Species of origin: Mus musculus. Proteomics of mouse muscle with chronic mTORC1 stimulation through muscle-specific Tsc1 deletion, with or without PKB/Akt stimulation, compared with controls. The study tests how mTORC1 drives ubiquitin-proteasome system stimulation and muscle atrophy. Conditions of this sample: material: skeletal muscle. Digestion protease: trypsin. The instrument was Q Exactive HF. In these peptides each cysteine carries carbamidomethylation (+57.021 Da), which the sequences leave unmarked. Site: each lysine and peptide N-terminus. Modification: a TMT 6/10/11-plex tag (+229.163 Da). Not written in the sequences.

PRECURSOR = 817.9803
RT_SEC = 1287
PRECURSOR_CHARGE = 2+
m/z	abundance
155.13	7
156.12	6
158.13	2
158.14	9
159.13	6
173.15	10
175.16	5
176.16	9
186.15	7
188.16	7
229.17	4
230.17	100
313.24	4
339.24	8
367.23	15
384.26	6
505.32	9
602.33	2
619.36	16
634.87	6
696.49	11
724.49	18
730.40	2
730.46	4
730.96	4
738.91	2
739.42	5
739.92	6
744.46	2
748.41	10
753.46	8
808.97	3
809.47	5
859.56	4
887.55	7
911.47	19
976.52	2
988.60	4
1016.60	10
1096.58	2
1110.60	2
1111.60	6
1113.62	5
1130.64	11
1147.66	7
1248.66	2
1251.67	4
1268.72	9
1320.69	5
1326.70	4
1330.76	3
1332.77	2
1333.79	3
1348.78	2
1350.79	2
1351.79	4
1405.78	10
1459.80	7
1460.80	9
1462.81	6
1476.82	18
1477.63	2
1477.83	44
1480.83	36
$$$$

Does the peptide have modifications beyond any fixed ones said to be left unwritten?
No, none.

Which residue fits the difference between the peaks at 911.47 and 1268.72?
The residue matching the gap of 357.25 is lysine (K) with a TMT 6/10/11-plex tag, residue mass 357.26.

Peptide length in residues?
Residue count: 7.

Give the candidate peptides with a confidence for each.
1. HKYENKE - firm, 99%

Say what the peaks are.
505.32 y2
619.36 y3
748.41 y4
911.47 y5
1268.72 y6
634.87 y6++
367.23 b1
724.49 b2
887.55 b3
1016.60 b4
1130.64 b5
744.46 b6++
602.33 y3-NH3
730.40 y4-H2O
1113.62 b5-NH3
339.24 a1
696.49 a2
859.56 a3
988.60 a4
808.97 precursor-H2O++
809.47 precursor-NH3++
230.17 intact tag